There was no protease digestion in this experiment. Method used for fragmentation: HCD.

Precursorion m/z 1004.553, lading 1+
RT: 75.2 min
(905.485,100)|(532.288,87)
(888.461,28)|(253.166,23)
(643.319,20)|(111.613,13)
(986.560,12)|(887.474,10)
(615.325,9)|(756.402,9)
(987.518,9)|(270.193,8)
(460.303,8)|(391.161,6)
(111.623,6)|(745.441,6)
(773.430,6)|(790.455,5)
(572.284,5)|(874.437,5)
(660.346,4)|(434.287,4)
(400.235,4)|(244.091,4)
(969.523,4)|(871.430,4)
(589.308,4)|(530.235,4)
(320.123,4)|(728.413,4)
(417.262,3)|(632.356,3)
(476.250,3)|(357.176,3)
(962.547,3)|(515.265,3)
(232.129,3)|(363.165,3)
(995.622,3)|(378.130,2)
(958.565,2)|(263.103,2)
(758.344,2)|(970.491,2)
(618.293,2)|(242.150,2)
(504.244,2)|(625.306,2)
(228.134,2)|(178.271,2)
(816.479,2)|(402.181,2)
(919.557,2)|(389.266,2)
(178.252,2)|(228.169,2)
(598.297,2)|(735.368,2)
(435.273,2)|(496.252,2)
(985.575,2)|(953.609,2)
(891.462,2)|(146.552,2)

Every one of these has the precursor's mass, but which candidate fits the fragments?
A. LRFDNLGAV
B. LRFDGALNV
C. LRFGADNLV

B. The counts of b and y ions that match are 6 for A, 10 for B and 6 for C.

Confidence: 99%
Explained peaks: 232.129 -> y2 | 735.368 -> y7 | 891.462 -> y8 | 270.193 -> b2 | 417.262 -> b3 | 532.288 -> b4 | 589.308 -> b5 | 660.346 -> b6 | 773.430 -> b7 | 887.474 -> b8 | 874.437 -> y8-17 | 515.265 -> b4-17 | 572.284 -> b5-17 | 643.319 -> b6-17 | 756.402 -> b7-17 | 389.266 -> a3 | 632.356 -> a6 | 987.518 -> precursor-17 | 242.150 -> internal-GAL | 244.091 -> internal-DGA | 320.123 -> internal-FDG | 357.176 -> internal-DGAL | 391.161 -> internal-FDGA